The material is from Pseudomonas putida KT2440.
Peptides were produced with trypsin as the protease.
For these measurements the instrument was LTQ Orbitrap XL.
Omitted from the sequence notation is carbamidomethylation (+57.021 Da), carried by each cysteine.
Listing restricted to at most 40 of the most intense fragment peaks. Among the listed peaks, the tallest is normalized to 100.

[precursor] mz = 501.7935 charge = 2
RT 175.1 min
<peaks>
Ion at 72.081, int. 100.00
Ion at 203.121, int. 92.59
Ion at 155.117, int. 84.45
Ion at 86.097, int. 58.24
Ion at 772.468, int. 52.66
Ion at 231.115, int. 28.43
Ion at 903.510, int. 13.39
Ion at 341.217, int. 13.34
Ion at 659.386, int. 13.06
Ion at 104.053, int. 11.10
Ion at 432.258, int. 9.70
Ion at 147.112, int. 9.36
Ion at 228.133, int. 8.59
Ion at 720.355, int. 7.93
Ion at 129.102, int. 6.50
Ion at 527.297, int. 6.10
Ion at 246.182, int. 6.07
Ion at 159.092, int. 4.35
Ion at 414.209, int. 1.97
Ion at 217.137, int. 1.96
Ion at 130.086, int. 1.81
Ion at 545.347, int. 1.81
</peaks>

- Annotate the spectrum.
  147.112: y1 +K, 246.182: y2 +V, 432.258: y3 +W, 545.347: y4 +L, 659.386: y5 +N, 772.468: y6 +L, 903.510: y7 +M, 231.115: b2 +VM, 129.102: y1-H2O, 130.086: y1-NH3, 203.121: a2, 228.133: int. LN, 341.217: int. LNL, 414.209: int. NLW, 527.297: int. LNLW, 72.081: Imm-V, 86.097: Imm-L/I, 104.053: Imm-M, 159.092: Imm-W

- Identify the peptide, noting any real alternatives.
  VMLNLWVK
Probability correct: 99%

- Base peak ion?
  The ion Imm-V accounts for m/z 72.081: the immonium ion of valine.